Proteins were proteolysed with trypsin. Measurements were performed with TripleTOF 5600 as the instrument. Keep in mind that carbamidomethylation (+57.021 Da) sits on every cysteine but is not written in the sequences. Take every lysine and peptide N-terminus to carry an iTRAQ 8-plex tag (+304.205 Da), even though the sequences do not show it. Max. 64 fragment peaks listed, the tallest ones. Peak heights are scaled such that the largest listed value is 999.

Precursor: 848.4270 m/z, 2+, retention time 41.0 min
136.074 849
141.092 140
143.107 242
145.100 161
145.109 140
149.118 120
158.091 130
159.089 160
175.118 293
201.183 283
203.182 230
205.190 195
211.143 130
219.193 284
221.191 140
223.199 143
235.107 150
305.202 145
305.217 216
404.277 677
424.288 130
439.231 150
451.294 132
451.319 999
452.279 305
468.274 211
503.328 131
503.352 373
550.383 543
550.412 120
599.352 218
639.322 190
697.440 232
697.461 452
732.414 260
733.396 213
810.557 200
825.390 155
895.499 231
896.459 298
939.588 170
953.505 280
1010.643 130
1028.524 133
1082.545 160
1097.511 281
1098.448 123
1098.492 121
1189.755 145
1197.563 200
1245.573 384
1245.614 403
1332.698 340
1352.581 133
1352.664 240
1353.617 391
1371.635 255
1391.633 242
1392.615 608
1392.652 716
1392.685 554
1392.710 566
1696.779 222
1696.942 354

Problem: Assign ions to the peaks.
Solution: y1 +R at 175.118; y3 +TY at 439.231; y5 +AE at 639.322; y6 +W at 825.390; y9 +GNT at 1097.511; b1 +F at 452.279; b2 +F at 599.352; y1-17 at 158.091; a1 at 424.288; imm(Y) at 136.074; imm(W) at 159.089

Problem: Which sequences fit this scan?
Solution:
1. FFGNTWAETYR: 0.99